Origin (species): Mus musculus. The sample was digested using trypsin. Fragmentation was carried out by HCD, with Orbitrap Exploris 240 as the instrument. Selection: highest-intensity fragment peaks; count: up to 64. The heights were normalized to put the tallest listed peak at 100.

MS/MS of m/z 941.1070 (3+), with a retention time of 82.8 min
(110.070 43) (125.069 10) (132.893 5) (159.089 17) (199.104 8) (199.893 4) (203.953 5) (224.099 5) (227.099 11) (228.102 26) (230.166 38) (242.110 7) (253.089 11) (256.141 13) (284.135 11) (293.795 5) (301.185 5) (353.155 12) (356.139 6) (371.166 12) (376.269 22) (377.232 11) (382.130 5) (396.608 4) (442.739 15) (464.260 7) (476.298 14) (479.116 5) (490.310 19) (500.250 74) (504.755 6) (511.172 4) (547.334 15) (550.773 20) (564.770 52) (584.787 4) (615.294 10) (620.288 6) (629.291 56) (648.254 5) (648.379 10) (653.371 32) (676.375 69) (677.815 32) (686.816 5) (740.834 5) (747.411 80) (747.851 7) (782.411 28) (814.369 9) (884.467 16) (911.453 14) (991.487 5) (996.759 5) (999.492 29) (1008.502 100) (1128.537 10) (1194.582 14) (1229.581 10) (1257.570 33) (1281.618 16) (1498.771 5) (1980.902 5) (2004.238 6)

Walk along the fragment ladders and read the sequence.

The neutral mass of the precursor (m/z 941.1070, 3+) is 2820.299 Da.

y series, reading in from the C-terminus, initial value water plus a proton (19.018):
y1 376.269: +357.251 = K(+229.16)
y2 490.310: +114.041 = N
y3 653.371: +163.061 = Y
y4 782.411: +129.040 = E
y5 911.453: +129.042 = E
y6 1008.502: +97.049 = P
y7 1194.582: +186.080 = W
y8 1281.618: +87.036 = S
The last y ion falls 1539.69 short of MH+, which corresponds to residues not identified by this step

In the b series, reading runs from the N-terminus and begins at a proton (1.007):
b1 377.232: +376.225 = F with the terminal +229.16
b2 476.298: +99.066 = V
b3 547.334: +71.036 = A
b4 676.375: +129.041 = E
b5 747.411: +71.036 = A
b6 884.467: +137.056 = H
b7 999.492: +115.025 = D
b8 1128.537: +129.045 = E
b9 1257.570: +129.033 = E

The complement of y 1281.618 lies 283.13 from b 1257.570: a gap that could be P + W

What the steps support is (tmt)-FVAEAHDEE{283.13}SWPEEYNK(tmt); they leave the rest open.

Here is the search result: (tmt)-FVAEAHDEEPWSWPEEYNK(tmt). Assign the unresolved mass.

- PW: calculated 283.132, observed 283.13
Whole peptide: calculated 2820.344 Da, measured 2820.299.

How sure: firm
Fragment assignments: H immonium = 110.07 | W immonium = 159.09 | int(EP-CO) = 199.10 | int(EP) = 227.10 | intact tag = 230.17 | int(HD) = 253.09 | int(PW-CO) = 256.14 | int(PW) = 284.14 | int(PWS-H2O) = 353.16 | int(EEP) = 356.14 | int(PWS) = 371.17 | y1 = 376.27 | b1 = 377.23 | int(HDE) = 382.13 | b6^2 = 442.74 | b2 = 476.30 | y2 = 490.31 | b7^2 = 500.25 | y6^2 = 504.76 | int(HDEE) = 511.17 | b3 = 547.33 | b8^2 = 564.77 | b9-H2O^2 = 620.29 | b9^2 = 629.29 | a4 = 648.38 | y3 = 653.37 | b4 = 676.38 | b10^2 = 677.82 | b5 = 747.41 | y4 = 782.41 | b12^2 = 814.37 | b6 = 884.47 | y5 = 911.45 | b7 = 999.49 | y6 = 1008.50 | b8 = 1128.54 | y7 = 1194.58 | a9 = 1229.58 | b9 = 1257.57 | y8 = 1281.62